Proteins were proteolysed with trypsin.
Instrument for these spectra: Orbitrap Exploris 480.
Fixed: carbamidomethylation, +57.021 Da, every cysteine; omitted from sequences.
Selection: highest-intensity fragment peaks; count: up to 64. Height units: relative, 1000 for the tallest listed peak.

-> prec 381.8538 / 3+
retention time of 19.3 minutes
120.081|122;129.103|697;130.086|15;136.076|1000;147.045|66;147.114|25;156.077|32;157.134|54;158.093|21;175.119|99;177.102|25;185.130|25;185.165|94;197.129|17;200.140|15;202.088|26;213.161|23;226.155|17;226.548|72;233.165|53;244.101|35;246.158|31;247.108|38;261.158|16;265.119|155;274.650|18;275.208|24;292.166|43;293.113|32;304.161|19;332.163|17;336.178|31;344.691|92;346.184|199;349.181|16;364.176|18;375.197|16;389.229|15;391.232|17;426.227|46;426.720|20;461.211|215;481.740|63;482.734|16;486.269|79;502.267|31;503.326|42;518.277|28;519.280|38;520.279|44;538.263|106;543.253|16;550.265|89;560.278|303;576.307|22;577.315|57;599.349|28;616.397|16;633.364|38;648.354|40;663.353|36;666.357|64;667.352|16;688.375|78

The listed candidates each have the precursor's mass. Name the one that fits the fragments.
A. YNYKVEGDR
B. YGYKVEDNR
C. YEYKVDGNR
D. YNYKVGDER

Answer: C

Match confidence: confident
Ion assignments:
136.076: imm(Y)
158.093: y1-NH3
175.119: y1
265.119: a2
292.166: int. YK
293.113: b2
336.178: y6-NH3++
344.691: y6++
346.184: y3
391.232: int. YKV
426.227: y7++
461.211: y4
481.740: y8-H2O++
520.279: int. EYKV
543.253: y5-NH3
560.278: y5
688.375: y6